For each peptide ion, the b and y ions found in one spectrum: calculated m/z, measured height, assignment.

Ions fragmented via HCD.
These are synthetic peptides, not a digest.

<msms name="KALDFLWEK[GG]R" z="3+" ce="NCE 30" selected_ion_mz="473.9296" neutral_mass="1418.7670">
<m_z>175.119 200.139 313.223 366.693 417.257 423.235 428.250 546.299 575.319 646.343 688.403 732.379 845.463 874.482 1107.558</m_z>
<int>11 2 5 11 30 2 18 70 60 1 32 100 5 4 1</int>
<ion>"y1" "b2" "b3" "y4++" "y2" "y5++" "b4" "y3" "b5" "y9++" "b6" "y4" "y5" "b7" "y7"</ion>
</msms>

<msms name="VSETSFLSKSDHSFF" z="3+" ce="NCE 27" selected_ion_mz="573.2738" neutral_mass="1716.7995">
<m_z>166.086 187.108 313.155 400.187 477.719 537.246 607.796 651.312 701.836 739.305 766.357 809.873 867.400 954.432 1067.516 1214.584 1301.616</m_z>
<int>21 17 5 1 2 2 4 10 26 3 46 100 3 9 6 3 2</int>
<ion>"y1" "b2" "y2" "y3" "y8++" "y4" "y10++" "y11++" "y12++" "y6" "y13++" "y14++" "y7" "y8" "y9" "y10" "y11"</ion>
</msms>

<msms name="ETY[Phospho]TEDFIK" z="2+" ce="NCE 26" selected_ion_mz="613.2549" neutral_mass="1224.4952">
<m_z>147.113 231.098 260.197 407.265 474.127 498.210 522.292 548.734 651.335 752.383 819.244 966.313 995.412 1096.460</m_z>
<int>84 10 47 47 4 11 62 41 73 100 2 4 81 4</int>
<ion>"y1" "b2" "y2" "y3" "b3" "y7++" "y4" "y8++" "y5" "y6" "b6" "b7" "y7" "y8"</ion>
</msms>

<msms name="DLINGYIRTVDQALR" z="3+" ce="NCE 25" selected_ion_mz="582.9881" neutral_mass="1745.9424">
<m_z>229.118 342.202 456.245 479.775 487.299 536.317 602.326 617.849 646.359 694.862 703.381 759.923</m_z>
<int>28 8 1 3 4 5 5 5 25 6 100 69</int>
<ion>"b2" "b3" "b4" "y8++" "y4" "y9++" "y5" "y10++" "y11++" "b12++" "y12++" "y13++"</ion>
</msms>

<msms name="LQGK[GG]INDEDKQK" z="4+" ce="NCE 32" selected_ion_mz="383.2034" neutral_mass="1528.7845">
<m_z>147.113 202.137 242.150 259.650 275.171 324.172 381.685 403.266 411.214 438.707 495.249 518.293 541.309 564.270 647.336 762.363 876.406 989.490</m_z>
<int>56 22 57 37 47 15 46 53 62 89 78 94 12 9 71 85 100 37</int>
<ion>"y1" "y3++" "b2" "y4++" "y2" "y5++" "y6++" "y3" "y9+++" "y7++" "y8++" "y4" "b4" "b9++" "y5" "y6" "y7" "y8"</ion>
</msms>

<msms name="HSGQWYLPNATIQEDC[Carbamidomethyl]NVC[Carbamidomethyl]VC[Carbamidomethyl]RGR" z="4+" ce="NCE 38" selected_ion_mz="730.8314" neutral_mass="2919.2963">
<m_z>130.085 175.119 225.098 232.140 298.632 410.178 590.760 596.258 647.341 648.274 712.795 759.321 776.824 807.371 833.366 872.405 883.890 919.409 976.430 1007.939 1024.957</m_z>
<int>13 30 37 20 8 61 100 88 8 30 19 77 47 8 32 43 27 24 24 8 54</int>
<ion>"y3+++" "y1" "b2" "y2" "b5++" "b4" "y9++" "b5" "y5" "y10++" "y11++" "b6" "y12++" "y6" "y13++" "b7" "y14++" "y15++" "y16++" "b17++" "y17++"</ion>
</msms>

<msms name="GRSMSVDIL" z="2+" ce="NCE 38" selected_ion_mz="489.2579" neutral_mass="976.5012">
<m_z>132.102 214.130 245.186 301.162 432.202 519.234 618.303 733.330 846.414</m_z>
<int>14 2 3 1 2 11 6 100 3</int>
<ion>"y1" "b2" "y2" "b3" "b4" "b5" "b6" "b7" "b8"</ion>
</msms>

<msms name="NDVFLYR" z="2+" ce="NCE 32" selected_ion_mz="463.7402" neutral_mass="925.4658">
<m_z>175.119 230.077 299.671 329.146 338.182 451.266 598.335 697.403 812.430</m_z>
<int>17 46 2 16 19 30 100 36 11</int>
<ion>"y1" "b2" "y4++" "b3" "y2" "y3" "y4" "y5" "y6"</ion>
</msms>

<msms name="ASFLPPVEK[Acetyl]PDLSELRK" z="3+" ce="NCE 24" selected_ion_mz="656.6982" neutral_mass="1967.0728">
<m_z>306.145 419.229 726.906 775.433 831.975 905.509</m_z>
<int>9 4 6 100 5 2</int>
<ion>"b3" "b4" "y12++" "y13++" "y14++" "y15++"</ion>
</msms>

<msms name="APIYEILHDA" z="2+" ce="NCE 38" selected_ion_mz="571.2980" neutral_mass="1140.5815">
<m_z>169.097 205.082 282.181 342.141 445.245 455.225 535.779 568.309 574.287 687.371 697.352 800.455 860.415 973.499</m_z>
<int>71 4 10 100 3 25 5 13 4 3 13 1 34 12</int>
<ion>"b2" "y2" "b3" "y3" "b4" "y4" "y9++" "y5" "b5" "b6" "y6" "b7" "y7" "y8"</ion>
</msms>

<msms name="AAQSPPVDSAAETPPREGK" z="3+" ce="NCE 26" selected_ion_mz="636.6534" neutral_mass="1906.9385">
<m_z>143.081 271.140 342.195 358.172 392.719 571.794 629.307 683.383 727.368 775.894 784.431 819.410 883.439 913.474 984.511 1142.580 1453.728</m_z>
<int>7 8 2 10 1 1 4 10 15 100 4 56 5 2 2 2 1</int>
<ion>"b2" "b3" "y6++" "b4" "y7++" "y11++" "y12++" "y6" "y14++" "y15++" "y7" "y16++" "y17++" "y8" "y9" "y11" "y14"</ion>
</msms>